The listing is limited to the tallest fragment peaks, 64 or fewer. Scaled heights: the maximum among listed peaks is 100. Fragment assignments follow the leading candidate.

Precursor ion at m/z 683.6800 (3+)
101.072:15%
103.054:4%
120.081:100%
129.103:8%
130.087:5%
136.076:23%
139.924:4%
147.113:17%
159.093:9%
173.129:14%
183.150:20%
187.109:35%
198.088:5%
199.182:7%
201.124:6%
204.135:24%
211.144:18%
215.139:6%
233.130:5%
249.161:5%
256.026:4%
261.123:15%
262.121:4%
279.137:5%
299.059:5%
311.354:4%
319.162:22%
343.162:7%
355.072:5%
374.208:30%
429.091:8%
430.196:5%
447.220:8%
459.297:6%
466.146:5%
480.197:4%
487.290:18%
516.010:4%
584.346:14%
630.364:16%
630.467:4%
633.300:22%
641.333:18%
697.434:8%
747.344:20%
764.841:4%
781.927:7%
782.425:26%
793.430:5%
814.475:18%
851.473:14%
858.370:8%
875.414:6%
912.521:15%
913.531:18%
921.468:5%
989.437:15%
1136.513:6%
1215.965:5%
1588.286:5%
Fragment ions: 147.113 [y1] | 204.135 [y2] | 319.162 [y3] | 447.220 [y4] | 633.300 [y5] | 747.344 [y6] | 989.437 [y8] | 1136.513 [y9] | 211.144 [b2] | 374.208 [b3] | 487.290 [b4] | 584.346 [b5] | 697.434 [b6] | 912.521 [b8] | 129.103 [y1-H2O] | 130.087 [y1-NH3] | 187.109 [y2-NH3] | 430.196 [y4-NH3] | 858.370 [y7-NH3] | 183.150 [a2] | 459.297 [a4] | 215.139 [IT internal] | 233.130 [PY-CO internal] | 261.123 [PY internal] | 262.121 [NF internal] | 101.072 [immonium Q] | 120.081 [immonium F] | 136.076 [immonium Y] | 159.093 [immonium W] | 913.531 [b8 13C]
Likeliest peptide: IPYLPITNFNQNWQDGK at M+1 90%
Monoisotopic mass: 2047.0163 Da
Matched intensity: 69%
Observed mass: 2048.018 Da (M+1 peak)
Order not shown by the fragments: I1-P2, T7-N8, N10-Q11

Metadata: This sample is of Homo sapiens origin. Conditions of this sample: material: cell line. The proteins underwent trypsin digestion. Fragmentation | HCD.